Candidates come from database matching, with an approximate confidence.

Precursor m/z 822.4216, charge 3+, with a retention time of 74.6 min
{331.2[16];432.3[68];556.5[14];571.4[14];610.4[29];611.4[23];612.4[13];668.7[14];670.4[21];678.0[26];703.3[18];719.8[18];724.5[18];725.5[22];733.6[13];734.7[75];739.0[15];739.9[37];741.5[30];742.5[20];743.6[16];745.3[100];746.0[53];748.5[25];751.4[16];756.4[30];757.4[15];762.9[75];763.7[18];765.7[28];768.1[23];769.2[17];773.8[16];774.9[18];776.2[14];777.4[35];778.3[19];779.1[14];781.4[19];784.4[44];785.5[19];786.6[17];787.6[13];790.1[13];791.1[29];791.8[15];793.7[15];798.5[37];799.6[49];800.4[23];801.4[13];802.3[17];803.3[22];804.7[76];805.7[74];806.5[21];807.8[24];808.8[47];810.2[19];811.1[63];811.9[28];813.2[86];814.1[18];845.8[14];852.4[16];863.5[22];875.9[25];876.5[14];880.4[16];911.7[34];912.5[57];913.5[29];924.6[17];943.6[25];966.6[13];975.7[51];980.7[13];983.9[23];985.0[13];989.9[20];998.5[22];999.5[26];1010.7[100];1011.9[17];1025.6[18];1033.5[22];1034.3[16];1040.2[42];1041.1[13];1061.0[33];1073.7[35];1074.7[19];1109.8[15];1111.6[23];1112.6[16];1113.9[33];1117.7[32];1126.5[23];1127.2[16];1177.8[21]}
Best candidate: LTPENWSAVINTNLNGMFNTTK
ID confidence: 90%
Error: +15.1 ppm; Intensity explained: 15%; Backbone bonds with an ion: 7 of 21
Peak assignments: 610.4 y_5 | 798.5 y_7 +GM | 912.5 y_8 +N | 1025.6 y_9 +L | 678.0 y_12++ +NTN | 734.7 y_13++ +I | 998.5 b_9 | 1111.6 b_10 +I | 777.4 b_14++ | 1109.8 b_20++ | 331.2 y_3-H2O | 741.5 y_6 or b_6 | 913.5 y_8 iso1 | 1112.6 b_10 iso1

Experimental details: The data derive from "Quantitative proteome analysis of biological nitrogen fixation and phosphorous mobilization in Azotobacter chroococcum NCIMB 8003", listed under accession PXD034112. The sample: organism: Azotobacter chroococcum; strain: NCIMB 8003; material: cells. Cleavage enzyme: trypsin. Peptides were fragmented with CID and the spectra were recorded on Orbitrap Fusion. Low-resolution MS/MS; allow 0.5 m/z on fragment masses.